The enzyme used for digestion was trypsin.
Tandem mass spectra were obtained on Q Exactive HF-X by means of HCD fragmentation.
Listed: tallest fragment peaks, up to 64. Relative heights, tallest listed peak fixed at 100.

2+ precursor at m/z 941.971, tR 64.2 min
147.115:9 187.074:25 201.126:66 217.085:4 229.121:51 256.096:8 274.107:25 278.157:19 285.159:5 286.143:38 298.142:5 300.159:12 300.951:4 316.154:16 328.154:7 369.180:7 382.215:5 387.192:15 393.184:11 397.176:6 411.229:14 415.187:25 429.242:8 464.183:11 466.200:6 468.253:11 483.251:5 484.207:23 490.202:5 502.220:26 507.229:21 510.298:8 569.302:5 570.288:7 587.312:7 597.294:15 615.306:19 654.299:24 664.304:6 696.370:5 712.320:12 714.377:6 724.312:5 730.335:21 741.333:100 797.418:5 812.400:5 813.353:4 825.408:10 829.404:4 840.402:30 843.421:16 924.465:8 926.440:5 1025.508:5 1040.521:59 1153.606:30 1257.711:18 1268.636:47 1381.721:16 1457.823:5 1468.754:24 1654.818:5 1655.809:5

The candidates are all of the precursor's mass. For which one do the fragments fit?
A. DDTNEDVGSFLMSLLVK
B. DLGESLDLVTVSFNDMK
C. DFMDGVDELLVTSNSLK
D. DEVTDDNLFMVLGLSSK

Chosen: B (DLGESLDLVTVSFNDMK). How many b and y ions match? 1 for A, 20 for B, 1 for C and 1 for D.

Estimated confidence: 0.99
Matched peaks: y1 (147.115), GE internal (187.074), a2 (201.126), ES internal (217.085), b2 (229.121), GES-H2O internal (256.096), GES internal (274.107), y2 (278.157), b3 (286.143), SLD-H2O internal (298.142), LGE internal (300.159), SLD internal (316.154), a4 (387.192), y3 (393.184), b4-H2O (397.176), b4 (415.187), SLDL internal (429.242), SFND internal (464.183), b5-H2O (484.207), y4-NH3 (490.202), b5 (502.220), y4 (507.229), a6 (587.312), b6-H2O (597.294), b6 (615.306), y5 (654.299), b7-H2O (712.320), y6-NH3 (724.312), b7 (730.335), y6 (741.333), b8-H2O (825.408), y7 (840.402), b8 (843.421), y9 (1040.521), y10 (1153.606), y11 (1268.636), y12 (1381.721), y13 (1468.754), y15 (1654.818), y15 isotope (1655.809)